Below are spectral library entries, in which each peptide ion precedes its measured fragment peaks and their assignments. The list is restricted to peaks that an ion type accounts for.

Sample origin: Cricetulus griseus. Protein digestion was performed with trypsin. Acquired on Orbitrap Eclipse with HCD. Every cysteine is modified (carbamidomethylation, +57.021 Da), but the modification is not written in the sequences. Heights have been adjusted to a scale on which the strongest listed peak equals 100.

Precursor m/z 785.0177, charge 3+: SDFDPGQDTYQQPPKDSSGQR
175.072 (6.95) a(2)
175.119 (2.89) y(1)
203.067 (20.47) b(2)
235.108 (4.54) DF-CO internal
263.103 (16.04) DF internal
283.141 (6.39) PGQ internal
332.125 (2.23) b(3)-H2O
350.136 (8.71) b(3)
378.131 (3.88) DFD internal
398.168 (11.26) DPGQ internal
437.724 (2.38) y(8)++
447.152 (3.37) b(4)-H2O
465.162 (15.03) b(4)
486.250 (23.41) y(9)++
499.216 (2.14) PGQDT internal
534.265 (9.88) y(5)
541.274 (2.07) y(10)-H2O++
541.770 (3.15) y(10)-NH3++
605.797 (2.18) y(11)-NH3++
614.310 (2.01) y(11)++
619.238 (2.04) b(6)
649.292 (6.25) y(6)
662.280 (2.63) PGQDTY internal
668.641 (5.66) y(18)+++
695.841 (5.20) y(12)++
746.365 (12.86) y(13)++
747.295 (2.77) b(7)
779.346 (2.20) precursor-NH3+++
795.368 (2.25) y(14)-NH3++
803.878 (20.09) y(14)++
859.396 (4.06) y(15)-NH3++
867.908 (7.43) y(15)++
874.439 (10.06) y(8)
887.907 (2.76) y(16)-NH3++
896.418 (21.28) y(16)++
935.940 (3.73) y(17)-H2O++
936.436 (12.48) y(17)-NH3++
944.944 (100.00) y(17)++
954.471 (2.35) y(9)-NH3
971.492 (57.56) y(9)
993.951 (2.50) y(18)-NH3++
1002.458 (10.17) y(18)++
1075.994 (2.39) y(19)++
1082.526 (2.96) y(10)-NH3
1099.551 (6.77) y(10)
1210.584 (2.37) y(11)-NH3
1227.610 (4.22) y(11)
1390.672 (2.73) y(12)
1491.719 (2.10) y(13)
Reliability: 0.99

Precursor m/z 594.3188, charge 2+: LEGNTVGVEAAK
129.102 (6.95) y(1)-H2O
130.086 (2.45) y(1)-NH3
147.113 (6.00) y(1)
201.124 (3.19) y(2)-NH3
215.139 (75.29) a(2)
218.150 (6.31) y(2)
243.134 (51.90) b(2)
255.109 (2.78) GNT-H2O internal
273.120 (4.11) GNT internal
289.188 (10.35) y(3)
300.156 (8.36) b(3)
301.115 (2.48) EGN internal
400.220 (3.45) y(4)-H2O
414.199 (4.27) b(4)
418.231 (15.03) y(4)
464.250 (3.34) y(10)-H2O++
464.745 (2.54) y(10)-NH3++
497.237 (3.46) b(5)-H2O
515.248 (2.44) b(5)
517.299 (5.29) y(5)
574.321 (64.45) y(6)
596.305 (2.64) b(6)-H2O
673.389 (34.06) y(7)
774.437 (24.04) y(8)
888.478 (10.58) y(9)
927.491 (7.17) y(10)-H2O
928.477 (14.60) y(10)-NH3
945.501 (100.00) y(10)
1056.533 (4.94) y(11)-H2O
1057.524 (5.47) y(11)-NH3
1074.544 (19.67) y(11)
Reliability: 0.99

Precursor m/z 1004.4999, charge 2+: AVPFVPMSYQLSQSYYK
268.166 (5.89) b(3)
310.177 (5.69) y(2)
344.198 (46.78) VPF internal
387.240 (6.46) a(4)
415.235 (26.07) b(4)
486.309 (5.75) a(5)
514.304 (11.08) b(5)
747.852 (14.78) y(12)++
775.364 (9.55) y(6)
888.447 (6.37) y(7)
995.486 (21.58) precursor-H2O++
1179.579 (13.00) y(9)
1266.602 (9.89) y(10)
1494.695 (100.00) y(12)
Reliability: 0.99

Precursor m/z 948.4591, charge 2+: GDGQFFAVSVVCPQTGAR
175.119 (7.26) y(1)
186.087 (8.58) GQ internal
295.144 (4.34) FF internal
301.115 (3.66) DGQ internal
303.178 (5.59) y(3)
333.156 (4.73) GQF internal
340.126 (6.39) b(4)-H2O
358.137 (4.94) b(4)
366.182 (5.29) FFA internal
404.226 (3.34) y(4)
477.211 (4.41) a(5)
487.195 (4.04) b(5)-H2O
488.179 (4.44) b(5)-NH3
505.205 (8.88) b(5)
629.338 (28.10) y(6)
652.273 (4.00) b(6)
705.300 (4.53) b(7)-H2O
723.311 (5.71) b(7)
789.368 (30.81) y(7)
794.388 (4.33) a(8)
804.368 (4.14) b(8)-H2O
822.379 (6.04) b(8)
888.438 (42.65) y(8)
891.400 (3.55) b(9)-H2O
987.504 (22.60) y(9)
1074.537 (100.00) y(10)
1173.605 (43.87) y(11)
1244.642 (47.02) y(12)
1391.710 (29.27) y(13)
1538.778 (9.99) y(14)
Reliability: 0.99

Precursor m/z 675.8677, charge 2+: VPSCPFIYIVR
120.081 (9.66) imm F
133.043 (4.35) imm C(cam)
136.076 (5.33) imm Y
157.097 (3.94) PS-CO internal
169.134 (13.79) a(2)
175.119 (10.50) y(1)
185.092 (8.39) PS internal
197.129 (12.54) b(2)
248.070 (4.37) SC internal
266.150 (2.48) b(3)-H2O
274.188 (2.62) y(2)
284.161 (5.87) b(3)
327.113 (21.17) PSC-H2O internal
345.123 (15.33) PSC internal
387.273 (3.93) y(3)
416.197 (6.16) a(4)
426.182 (4.01) b(4)-H2O
444.192 (10.78) b(4)
454.274 (8.40) y(7)++
534.290 (20.20) y(8)++
550.336 (12.16) y(4)
617.326 (2.65) y(10)-H2O++
626.332 (72.61) y(10)++
663.420 (7.67) y(5)
666.857 (3.09) precursor-H2O++
810.488 (8.68) y(6)
907.541 (100.00) y(7)
1067.571 (19.08) y(8)
1136.593 (2.31) y(9)-H2O
1154.603 (46.07) y(9)
1251.655 (8.83) y(10)
Reliability: 0.99